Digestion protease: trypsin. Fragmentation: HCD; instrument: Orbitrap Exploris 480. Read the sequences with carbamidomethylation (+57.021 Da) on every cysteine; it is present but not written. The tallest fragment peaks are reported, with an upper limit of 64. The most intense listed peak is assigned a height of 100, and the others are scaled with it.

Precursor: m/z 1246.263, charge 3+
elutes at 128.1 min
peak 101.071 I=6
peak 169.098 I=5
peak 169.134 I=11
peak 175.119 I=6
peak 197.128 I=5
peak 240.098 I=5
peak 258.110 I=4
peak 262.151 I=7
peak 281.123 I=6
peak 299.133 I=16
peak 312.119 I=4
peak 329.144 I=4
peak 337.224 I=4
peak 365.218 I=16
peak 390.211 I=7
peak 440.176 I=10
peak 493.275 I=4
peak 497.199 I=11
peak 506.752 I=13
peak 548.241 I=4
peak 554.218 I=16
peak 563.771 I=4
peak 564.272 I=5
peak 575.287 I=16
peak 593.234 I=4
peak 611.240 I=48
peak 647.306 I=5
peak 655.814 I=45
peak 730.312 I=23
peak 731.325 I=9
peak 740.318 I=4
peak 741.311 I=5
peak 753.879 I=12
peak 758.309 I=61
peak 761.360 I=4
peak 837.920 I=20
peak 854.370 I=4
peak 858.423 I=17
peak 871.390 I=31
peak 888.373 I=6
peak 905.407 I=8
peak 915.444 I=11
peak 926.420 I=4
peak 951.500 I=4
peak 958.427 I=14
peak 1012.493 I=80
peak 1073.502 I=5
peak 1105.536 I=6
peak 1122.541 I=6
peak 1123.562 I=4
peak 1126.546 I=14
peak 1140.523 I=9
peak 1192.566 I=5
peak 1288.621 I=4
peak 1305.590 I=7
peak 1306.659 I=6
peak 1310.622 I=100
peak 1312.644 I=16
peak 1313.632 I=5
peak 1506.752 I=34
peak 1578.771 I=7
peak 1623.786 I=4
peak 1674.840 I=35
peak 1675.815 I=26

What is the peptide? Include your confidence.
(pyro)-QAEQGGGFLSSIFGNTQTQQPAPVPSNPGPWGQQSR, probability 99%

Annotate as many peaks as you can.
{"175.119": "y1", "262.151": "y2", "390.211": "y3", "575.287": "y5", "761.360": "y6", "858.423": "y7", "915.444": "y8", "1012.493": "y9", "506.752": "y9++", "1126.546": "y10", "563.771": "y10++", "1310.622": "y12", "655.814": "y12++", "1506.752": "y14", "753.879": "y14++", "1674.840": "y16", "837.920": "y16++", "312.119": "b3", "440.176": "b4", "497.199": "b5", "554.218": "b6", "611.240": "b7", "758.309": "b8", "871.390": "b9", "958.427": "b10", "647.306": "y12-NH3++", "1122.541": "y21-NH3++", "593.234": "b7-H2O", "854.370": "b9-NH3", "1140.523": "b12-H2O", "730.312": "a8", "169.098": "int(PA)", "169.134": "int(PV-CO)", "197.128": "int(PV)", "240.098": "int(EQ-H2O)", "258.110": "int(EQ)", "281.123": "int(PSN-H2O)", "299.133": "int(PSN)", "329.144": "int(AEQ)", "365.218": "int(PAPV)", "101.071": "immonium Q", "564.272": "y10++ isotope"}